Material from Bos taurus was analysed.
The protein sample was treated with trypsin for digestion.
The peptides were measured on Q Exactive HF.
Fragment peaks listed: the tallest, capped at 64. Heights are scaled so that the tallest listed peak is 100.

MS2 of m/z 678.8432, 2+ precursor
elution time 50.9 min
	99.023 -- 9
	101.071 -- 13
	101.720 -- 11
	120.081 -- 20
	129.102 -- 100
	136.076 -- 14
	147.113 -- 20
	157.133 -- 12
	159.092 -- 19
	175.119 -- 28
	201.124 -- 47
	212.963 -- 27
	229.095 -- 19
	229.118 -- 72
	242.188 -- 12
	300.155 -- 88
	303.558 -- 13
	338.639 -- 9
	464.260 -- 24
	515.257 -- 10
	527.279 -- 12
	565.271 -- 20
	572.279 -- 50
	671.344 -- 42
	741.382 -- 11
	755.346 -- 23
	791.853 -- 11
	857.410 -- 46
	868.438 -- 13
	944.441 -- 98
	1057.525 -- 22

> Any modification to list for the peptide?
Nope.

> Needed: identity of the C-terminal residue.
Arginine (R)

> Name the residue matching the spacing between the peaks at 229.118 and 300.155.
It works out to 71.037, which fits alanine (A) (residue mass 71.037).

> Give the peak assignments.
y1+ +R = 175.119, y5+ = 515.257, y6+ +G = 572.279, y7+ +V = 671.344, y9+ +GE = 857.410, y10+ +S = 944.441, y11+ +L = 1057.525, b2+ +DL = 229.118, b3+ +A = 300.155, a2+ = 201.124

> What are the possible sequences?
DLALSGEVGGPADR
Match probability: 0.99

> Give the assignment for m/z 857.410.
What appears at m/z 857.410 is y9+, namely the last 9 residues (GEVGGPADR), charge 1+.

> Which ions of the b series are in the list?
b2 and b3.